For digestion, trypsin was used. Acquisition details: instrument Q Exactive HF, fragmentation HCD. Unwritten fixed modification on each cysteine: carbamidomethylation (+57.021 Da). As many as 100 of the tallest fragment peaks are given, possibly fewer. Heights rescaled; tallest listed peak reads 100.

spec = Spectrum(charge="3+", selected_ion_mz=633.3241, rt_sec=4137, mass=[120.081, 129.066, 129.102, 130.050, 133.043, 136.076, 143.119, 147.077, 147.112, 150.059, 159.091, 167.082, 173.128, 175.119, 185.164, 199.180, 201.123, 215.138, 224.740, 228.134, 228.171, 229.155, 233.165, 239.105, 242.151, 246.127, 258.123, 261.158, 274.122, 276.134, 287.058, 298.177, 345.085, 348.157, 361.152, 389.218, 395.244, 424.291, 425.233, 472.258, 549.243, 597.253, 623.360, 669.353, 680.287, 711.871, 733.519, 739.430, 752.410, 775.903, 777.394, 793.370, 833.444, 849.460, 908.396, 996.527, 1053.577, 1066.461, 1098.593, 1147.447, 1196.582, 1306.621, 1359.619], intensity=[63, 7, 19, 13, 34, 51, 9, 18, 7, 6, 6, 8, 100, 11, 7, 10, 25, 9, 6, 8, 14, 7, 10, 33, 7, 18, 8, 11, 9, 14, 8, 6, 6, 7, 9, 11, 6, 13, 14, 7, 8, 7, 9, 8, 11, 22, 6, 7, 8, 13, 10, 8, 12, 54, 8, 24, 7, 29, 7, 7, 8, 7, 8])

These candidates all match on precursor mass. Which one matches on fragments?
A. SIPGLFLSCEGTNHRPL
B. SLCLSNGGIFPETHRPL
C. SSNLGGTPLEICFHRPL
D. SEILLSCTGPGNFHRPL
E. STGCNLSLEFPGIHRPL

Option B.

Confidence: confident
Peak assignments: 120.081: immonium F | 133.043: immonium C(cam) | 173.128: a2 | 201.123: b2 | 228.134: internal GGI | 229.155: y2 | 361.152: b3 | 425.233: y7 2+ | 623.360: y5 | 669.353: y12 2+ | 752.410: y6 | 849.460: y7 | 996.527: y8 | 1359.619: b13-NH3